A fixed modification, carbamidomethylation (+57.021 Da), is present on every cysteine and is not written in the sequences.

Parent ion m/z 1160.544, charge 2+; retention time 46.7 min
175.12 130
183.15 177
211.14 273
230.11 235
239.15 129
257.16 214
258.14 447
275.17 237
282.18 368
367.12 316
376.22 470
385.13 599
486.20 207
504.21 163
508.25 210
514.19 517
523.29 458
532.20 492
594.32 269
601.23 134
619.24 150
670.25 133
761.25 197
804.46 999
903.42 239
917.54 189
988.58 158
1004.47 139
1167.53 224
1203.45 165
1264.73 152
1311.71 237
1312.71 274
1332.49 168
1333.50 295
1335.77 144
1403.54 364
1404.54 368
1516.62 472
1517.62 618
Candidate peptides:
1) [-17.0265]-QGDTFSCMVGHEALPLAFTQK (confident)
PTMs: cyclisation to pyroglutamate on the N-terminus
Molecular formula: C102H154N26O32S2
Assigned peaks: 275.17 [y2]; 376.22 [y3]; 523.29 [y4]; 594.32 [y5]; 804.46 [y7]; 917.54 [y8]; 988.58 [y9]; 1311.71 [y12]; 385.13 [b4]; 532.20 [b5]; 619.24 [b6]; 1203.45 [b11]; 1332.49 [b12]; 1403.54 [b13]; 1516.62 [b14]; 257.16 [y2-H2O]; 258.14 [y2-NH3]; 367.12 [b4-H2O]; 514.19 [b5-H2O]; 601.23 [b6-H2O]; 761.25 [b7-H2O]; 504.21 [a5]; 183.15 [internal LP-CO]; 211.14 [internal LP]; 230.11 [internal TQ]; 282.18 [internal ALP]; 1312.71 [y12 isotope]; 1404.54 [b13 isotope]; 1517.62 [b14 isotope]

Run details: Digestion of the proteins employed trypsin. Instrument: Q Exactive; fragmentation: HCD.